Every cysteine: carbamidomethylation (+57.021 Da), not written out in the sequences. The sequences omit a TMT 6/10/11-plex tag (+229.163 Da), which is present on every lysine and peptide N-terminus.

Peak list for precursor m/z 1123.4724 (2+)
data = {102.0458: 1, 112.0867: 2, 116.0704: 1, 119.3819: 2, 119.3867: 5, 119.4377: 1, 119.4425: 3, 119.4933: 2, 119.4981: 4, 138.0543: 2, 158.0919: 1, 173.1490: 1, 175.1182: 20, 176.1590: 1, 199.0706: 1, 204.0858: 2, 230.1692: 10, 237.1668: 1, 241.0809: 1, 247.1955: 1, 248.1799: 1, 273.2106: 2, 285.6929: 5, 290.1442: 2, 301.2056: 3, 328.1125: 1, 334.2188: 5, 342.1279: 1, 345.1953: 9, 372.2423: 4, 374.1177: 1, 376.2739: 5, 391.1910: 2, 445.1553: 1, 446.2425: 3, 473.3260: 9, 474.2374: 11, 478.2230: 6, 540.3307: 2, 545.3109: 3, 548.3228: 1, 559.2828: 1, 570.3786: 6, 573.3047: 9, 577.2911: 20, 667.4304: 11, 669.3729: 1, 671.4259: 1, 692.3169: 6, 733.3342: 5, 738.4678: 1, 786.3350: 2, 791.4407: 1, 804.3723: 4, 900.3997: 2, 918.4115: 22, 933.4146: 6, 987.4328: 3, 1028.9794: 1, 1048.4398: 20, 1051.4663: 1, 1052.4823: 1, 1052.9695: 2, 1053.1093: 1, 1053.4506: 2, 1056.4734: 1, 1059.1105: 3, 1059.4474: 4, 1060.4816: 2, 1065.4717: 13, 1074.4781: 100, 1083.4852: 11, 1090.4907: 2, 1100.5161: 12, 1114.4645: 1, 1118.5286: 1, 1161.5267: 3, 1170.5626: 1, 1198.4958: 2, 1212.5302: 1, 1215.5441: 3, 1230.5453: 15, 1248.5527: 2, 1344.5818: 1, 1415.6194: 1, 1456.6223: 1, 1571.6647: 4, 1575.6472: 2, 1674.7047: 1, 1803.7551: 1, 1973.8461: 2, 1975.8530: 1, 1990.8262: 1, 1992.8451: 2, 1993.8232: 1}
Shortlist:
#1 DEVCAEDLS[Phospho]PEDVSTDR	0.99
Mods: phosphorylation on S9
Theoretical neutral mass: 2244.9296 Da
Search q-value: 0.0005
Source protein: TATA-binding protein-associated factor 172 (btaf1, A0A8M2BGW0)
Position in protein: 84-100
Assignments: p-H3PO4^2 1074.4781; y8 918.4115; y1 175.1182; y5 577.2911; b7 1048.4398; b9-H3PO4 1230.5453; y10-H3PO4 1100.5161; b2 474.2374; whole tag 230.1692; b3 573.3047; b1 345.1953; y4 478.2230; b6 933.4146; y6 692.3169; b4 733.3342; b12-H3PO4 1571.6647; b5 804.3723; b8 1161.5267; y11-H3PO4 1215.5441; a2 446.2425; y9-H3PO4 987.4328; a3 545.3109; y10 1198.4958; y14-H3PO4 1575.6472; b16-H3PO4 1973.8461; y2 290.1442; y3 391.1910; y8-H2O 900.3997; imm(R-NH3) 112.0867; p-H2O^2 1114.4645; y5-H2O 559.2828; y1-NH3 158.0919; y15-H3PO4 1674.7047; y12-H3PO4 1344.5818; y13-H3PO4 1415.6194; y16-H3PO4 1803.7551; PED internal 342.1279

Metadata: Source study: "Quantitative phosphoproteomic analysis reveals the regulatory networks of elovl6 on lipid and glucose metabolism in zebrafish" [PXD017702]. Derived from Danio rerio. Recorded for this sample: material: liver; extract: IMAC phosphopeptide enrichment; tmt mix: wild type and elovl6 knockout livers. For digestion, trypsin was used. Note that the data were acquired on Q Exactive Plus with HCD fragmentation.